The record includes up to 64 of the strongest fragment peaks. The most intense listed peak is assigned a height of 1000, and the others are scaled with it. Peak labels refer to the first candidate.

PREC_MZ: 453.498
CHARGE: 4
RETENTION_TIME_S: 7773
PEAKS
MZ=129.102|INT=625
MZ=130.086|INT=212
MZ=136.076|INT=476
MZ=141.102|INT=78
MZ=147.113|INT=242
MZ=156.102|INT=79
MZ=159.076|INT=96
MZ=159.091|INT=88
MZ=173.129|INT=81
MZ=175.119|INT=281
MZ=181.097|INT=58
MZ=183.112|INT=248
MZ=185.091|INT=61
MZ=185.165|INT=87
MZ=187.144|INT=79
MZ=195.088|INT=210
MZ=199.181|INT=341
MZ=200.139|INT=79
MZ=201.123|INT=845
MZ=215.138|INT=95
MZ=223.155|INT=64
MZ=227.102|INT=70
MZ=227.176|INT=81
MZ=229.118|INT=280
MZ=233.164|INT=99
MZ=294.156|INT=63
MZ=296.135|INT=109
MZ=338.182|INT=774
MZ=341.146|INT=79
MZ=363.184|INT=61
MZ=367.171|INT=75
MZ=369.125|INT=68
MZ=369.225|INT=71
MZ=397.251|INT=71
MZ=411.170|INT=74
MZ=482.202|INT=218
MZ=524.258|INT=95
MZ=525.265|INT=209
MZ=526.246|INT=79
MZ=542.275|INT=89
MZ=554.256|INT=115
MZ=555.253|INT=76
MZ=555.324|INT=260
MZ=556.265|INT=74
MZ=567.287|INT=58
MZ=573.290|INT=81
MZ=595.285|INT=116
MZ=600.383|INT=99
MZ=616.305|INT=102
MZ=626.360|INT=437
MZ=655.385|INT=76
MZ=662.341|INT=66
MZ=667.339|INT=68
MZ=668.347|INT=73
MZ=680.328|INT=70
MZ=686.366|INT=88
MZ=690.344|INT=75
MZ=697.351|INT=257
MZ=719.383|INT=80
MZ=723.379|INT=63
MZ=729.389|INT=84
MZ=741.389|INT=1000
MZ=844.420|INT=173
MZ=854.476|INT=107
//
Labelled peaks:
| m/z | ion |
|---|---|
| 129.10 | y(1)-H2O |
| 130.09 | y(1)-NH3 |
| 147.11 | y(1) |
| 201.12 | a(2) |
| 229.12 | b(2) |
| 296.14 | internal TGH |
| 341.15 | internal PEN |
| 367.17 | internal ATGH |
| 397.25 | y(3) |
| 555.32 | y(5) |
| 626.36 | y(6) |
| 680.33 | b(6)-NH3 |
| 697.35 | b(6) |
| 723.38 | y(7)-H2O |
| 741.39 | y(7) |
| 844.42 | b(7) |
| 854.48 | y(8) |
Assignment: DLKPENFLIDATGHIK (confidence 99%)
Chemical formula: C82H131N21O25
Intensity explained: 45%
Order not fixed by the main ion series: D1-L2, K3-N6, T12-G13, H14-I15
Probable second peptide in the scan: HGVFTFLTDYR (3+), giving y(1) 175.12, b(2) 195.09, b(3) 294.16, y(2) 338.18, b(5) 542.28, y(4) 554.26, y(5) 667.34

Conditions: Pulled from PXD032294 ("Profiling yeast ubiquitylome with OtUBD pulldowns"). Sample organism: Saccharomyces cerevisiae. Conditions of this sample: material: whole cell lysate, affinity pulldown eluate; medium: YPD; time: mid-exponential phase. The proteins were cleaved with trypsin. MS used: Q Exactive.